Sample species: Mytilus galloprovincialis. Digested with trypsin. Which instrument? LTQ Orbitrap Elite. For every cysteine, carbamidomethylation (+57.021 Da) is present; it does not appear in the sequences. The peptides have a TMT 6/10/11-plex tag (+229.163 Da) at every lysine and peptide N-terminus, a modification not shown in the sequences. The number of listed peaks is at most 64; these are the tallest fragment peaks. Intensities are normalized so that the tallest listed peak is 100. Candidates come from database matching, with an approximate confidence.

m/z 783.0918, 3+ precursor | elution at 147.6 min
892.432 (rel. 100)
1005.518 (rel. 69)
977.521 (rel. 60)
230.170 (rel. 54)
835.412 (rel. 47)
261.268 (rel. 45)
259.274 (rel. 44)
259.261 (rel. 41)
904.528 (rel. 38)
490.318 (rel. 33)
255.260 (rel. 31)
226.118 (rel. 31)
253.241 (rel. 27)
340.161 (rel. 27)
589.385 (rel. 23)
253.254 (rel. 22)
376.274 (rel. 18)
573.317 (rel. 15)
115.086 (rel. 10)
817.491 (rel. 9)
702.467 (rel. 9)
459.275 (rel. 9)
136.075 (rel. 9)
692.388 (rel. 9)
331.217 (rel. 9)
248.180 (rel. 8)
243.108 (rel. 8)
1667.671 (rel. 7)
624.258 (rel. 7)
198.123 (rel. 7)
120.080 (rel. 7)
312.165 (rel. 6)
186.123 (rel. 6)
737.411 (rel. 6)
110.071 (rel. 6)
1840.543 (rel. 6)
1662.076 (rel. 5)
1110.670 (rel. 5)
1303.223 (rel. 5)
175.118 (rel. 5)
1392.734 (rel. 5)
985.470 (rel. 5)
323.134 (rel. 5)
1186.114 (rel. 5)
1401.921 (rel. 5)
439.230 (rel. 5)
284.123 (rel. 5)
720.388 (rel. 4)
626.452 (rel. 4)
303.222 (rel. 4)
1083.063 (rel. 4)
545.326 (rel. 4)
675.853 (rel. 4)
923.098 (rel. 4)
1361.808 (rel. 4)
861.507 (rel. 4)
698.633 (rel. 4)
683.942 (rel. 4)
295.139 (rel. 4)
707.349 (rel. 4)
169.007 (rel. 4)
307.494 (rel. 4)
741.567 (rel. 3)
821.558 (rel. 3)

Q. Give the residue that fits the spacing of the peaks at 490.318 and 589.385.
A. The separation is 99.067, consistent with valine (V) at residue mass 99.068.

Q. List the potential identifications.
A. TQNFDGLPQNVSDLVNK 99%

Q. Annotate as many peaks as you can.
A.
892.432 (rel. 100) [b6]
1005.518 (rel. 69) [b7]
977.521 (rel. 60) [a7]
230.170 (rel. 54) [intact tag]
835.412 (rel. 47) [b5]
261.268 (rel. 45) [none]
259.274 (rel. 44) [none]
259.261 (rel. 41) [none]
904.528 (rel. 38) [y6]
490.318 (rel. 33) [y2]
255.260 (rel. 31) [none]
226.118 (rel. 31) [int(PQ)]
253.241 (rel. 27) [none]
340.161 (rel. 27) [int(PQN)]
589.385 (rel. 23) [y3]
253.254 (rel. 22) [none]
376.274 (rel. 18) [y1]
573.317 (rel. 15) [b3]
115.086 (rel. 10) [none]
817.491 (rel. 9) [y5]
702.467 (rel. 9) [y4]
459.275 (rel. 9) [b2]
136.075 (rel. 9) [none]
692.388 (rel. 9) [a4]
331.217 (rel. 9) [b1]
248.180 (rel. 8) [none]
243.108 (rel. 8) [int(QN)]
1667.671 (rel. 7) [none]
624.258 (rel. 7) [none]
198.123 (rel. 7) [int(PQ-CO)]
120.080 (rel. 7) [immonium F]
312.165 (rel. 6) [none]
186.123 (rel. 6) [none]
737.411 (rel. 6) [none]
110.071 (rel. 6) [none]
1840.543 (rel. 6) [none]
1662.076 (rel. 5) [none]
1110.670 (rel. 5) [none]
1303.223 (rel. 5) [none]
175.118 (rel. 5) [none]
1392.734 (rel. 5) [none]
985.470 (rel. 5) [none]
323.134 (rel. 5) [none]
1186.114 (rel. 5) [none]
1401.921 (rel. 5) [none]
439.230 (rel. 5) [int(PQNV)]
284.123 (rel. 5) [none]
720.388 (rel. 4) [b4]
626.452 (rel. 4) [none]
303.222 (rel. 4) [a1]
1083.063 (rel. 4) [none]
545.326 (rel. 4) [a3]
675.853 (rel. 4) [none]
923.098 (rel. 4) [none]
1361.808 (rel. 4) [none]
861.507 (rel. 4) [none]
698.633 (rel. 4) [none]
683.942 (rel. 4) [none]
295.139 (rel. 4) [none]
707.349 (rel. 4) [none]
169.007 (rel. 4) [none]
307.494 (rel. 4) [none]
741.567 (rel. 3) [none]
821.558 (rel. 3) [none]